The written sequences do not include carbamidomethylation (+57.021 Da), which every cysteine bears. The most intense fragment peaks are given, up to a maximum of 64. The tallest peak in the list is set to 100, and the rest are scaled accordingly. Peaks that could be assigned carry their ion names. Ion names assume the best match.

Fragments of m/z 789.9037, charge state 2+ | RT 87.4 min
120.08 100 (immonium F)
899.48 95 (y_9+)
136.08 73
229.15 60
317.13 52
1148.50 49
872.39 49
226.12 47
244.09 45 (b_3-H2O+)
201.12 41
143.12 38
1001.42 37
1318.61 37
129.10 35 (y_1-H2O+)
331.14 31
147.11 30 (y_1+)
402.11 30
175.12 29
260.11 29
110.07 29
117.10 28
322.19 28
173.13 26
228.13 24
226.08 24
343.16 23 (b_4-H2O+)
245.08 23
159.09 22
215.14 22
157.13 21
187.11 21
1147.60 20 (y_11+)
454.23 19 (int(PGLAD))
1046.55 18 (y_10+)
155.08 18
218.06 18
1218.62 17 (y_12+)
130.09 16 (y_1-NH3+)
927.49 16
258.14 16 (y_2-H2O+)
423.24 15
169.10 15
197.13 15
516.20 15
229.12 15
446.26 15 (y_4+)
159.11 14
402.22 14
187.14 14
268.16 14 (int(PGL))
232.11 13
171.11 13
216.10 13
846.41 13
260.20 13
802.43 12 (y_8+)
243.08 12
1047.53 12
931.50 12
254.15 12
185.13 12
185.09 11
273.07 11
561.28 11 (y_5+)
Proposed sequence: SSSVATFPGLADAVEK
Match confidence: 99%
Calculated mass: 1577.7937 Da | Precursor mass error: -0.5 ppm | Bond coverage: 8 of 15 | Protein match: Aminopeptidase NAALADL1 (naaladl1, A2BGQ8) | Neutral mass: 1577.793 Da | Stretches of unproven order: S1-V4, G9-A11, A13-E15

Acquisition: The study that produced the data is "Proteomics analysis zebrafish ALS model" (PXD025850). The sample under study is from Danio rerio. Recorded for this sample: material: whole larvae; time: 6 days post fertilization. Digestion protease: trypsin. The experiment used Q Exactive as its mass spectrometer.